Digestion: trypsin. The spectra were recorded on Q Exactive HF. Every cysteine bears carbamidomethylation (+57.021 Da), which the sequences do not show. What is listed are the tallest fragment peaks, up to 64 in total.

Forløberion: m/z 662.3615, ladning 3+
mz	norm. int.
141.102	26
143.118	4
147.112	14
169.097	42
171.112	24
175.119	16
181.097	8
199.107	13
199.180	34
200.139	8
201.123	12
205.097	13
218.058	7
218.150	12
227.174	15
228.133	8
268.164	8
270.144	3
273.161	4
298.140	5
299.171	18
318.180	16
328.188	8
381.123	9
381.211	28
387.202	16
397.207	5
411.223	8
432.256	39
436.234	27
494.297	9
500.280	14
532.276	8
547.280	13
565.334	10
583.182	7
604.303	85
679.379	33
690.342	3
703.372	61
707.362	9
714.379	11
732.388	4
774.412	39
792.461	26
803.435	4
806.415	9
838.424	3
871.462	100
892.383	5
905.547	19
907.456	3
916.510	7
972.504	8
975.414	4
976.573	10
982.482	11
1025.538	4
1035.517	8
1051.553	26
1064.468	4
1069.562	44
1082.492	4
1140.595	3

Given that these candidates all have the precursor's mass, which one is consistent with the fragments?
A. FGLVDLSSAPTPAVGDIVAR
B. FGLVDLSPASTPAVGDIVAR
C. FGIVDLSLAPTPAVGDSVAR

The peptide is FGIVDLSLAPTPAVGDSVAR (C).

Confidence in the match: secure, 99%
Identified fragments:
175.119	y(1)
432.256	y(4)
547.280	y(5)
604.303	y(6)
703.372	y(7)
774.412	y(8)
871.462	y(9)
436.234	y(9)^2
972.504	y(10)
1069.562	y(11)
1140.595	y(12)
205.097	b(2)
318.180	b(3)
532.276	b(5)
732.388	b(7)
916.510	b(9)
1051.553	y(11)-H2O
714.379	b(7)-H2O
141.102	internal AP-CO
143.118	internal GI-CO
169.097	internal AP
171.112	internal GI
181.097	internal PT-H2O
199.107	internal PT
201.123	internal LS
228.133	internal AVG
268.164	internal PAV
270.144	internal APT
328.188	internal IVD